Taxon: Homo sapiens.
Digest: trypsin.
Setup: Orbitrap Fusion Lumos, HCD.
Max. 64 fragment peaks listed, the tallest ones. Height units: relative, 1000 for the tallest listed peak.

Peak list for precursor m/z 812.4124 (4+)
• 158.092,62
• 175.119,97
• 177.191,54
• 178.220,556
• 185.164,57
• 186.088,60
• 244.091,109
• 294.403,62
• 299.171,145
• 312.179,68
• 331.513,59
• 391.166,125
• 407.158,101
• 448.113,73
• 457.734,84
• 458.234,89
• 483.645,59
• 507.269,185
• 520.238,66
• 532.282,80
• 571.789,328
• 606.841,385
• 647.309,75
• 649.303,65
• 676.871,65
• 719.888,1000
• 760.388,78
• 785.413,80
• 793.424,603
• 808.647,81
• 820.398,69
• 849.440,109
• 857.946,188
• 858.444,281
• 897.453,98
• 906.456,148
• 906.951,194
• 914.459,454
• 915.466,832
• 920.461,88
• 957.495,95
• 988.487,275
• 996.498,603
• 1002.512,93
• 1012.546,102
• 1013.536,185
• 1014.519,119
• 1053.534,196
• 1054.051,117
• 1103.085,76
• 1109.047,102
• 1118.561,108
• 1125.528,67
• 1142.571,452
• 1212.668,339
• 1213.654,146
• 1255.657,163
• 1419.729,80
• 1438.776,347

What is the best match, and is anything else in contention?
{"NALKQETEVELYNEFPEPIK[GG]LDKNDR": "98%"}

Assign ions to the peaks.
a2 = 158.092, y1 = 175.119, b2 = 186.088, internal NE = 244.091, b3 = 299.171, internal YNE = 407.158, b8^2 = 457.734, b8^2+i = 458.234, b9^2 = 507.269, internal ELYN = 520.238, y4 = 532.282, b10^2 = 571.789, y9^2 = 606.841, y5 = 647.309, y11^2 = 719.888, y6 = 760.388, b7 = 785.413, y12^2 = 793.424, y13-NH3^2 = 849.440, y13^2 = 857.946, y13^2+i = 858.444, y14-NH3^2 = 906.456, y14-NH3^2+i = 906.951, b8 = 914.459, y15^2 = 996.498, b9 = 1013.536, y17-NH3^2 = 1109.047, b10 = 1142.571, y9 = 1212.668, b11 = 1255.657, y11 = 1438.776

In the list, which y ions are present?
y1, y4, y5, y6, y9, y11, y12, y13 and y15.

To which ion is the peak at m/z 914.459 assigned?
mz=914.459; ion=b8; description=the first 8 residues (NALKQETE), charge 1+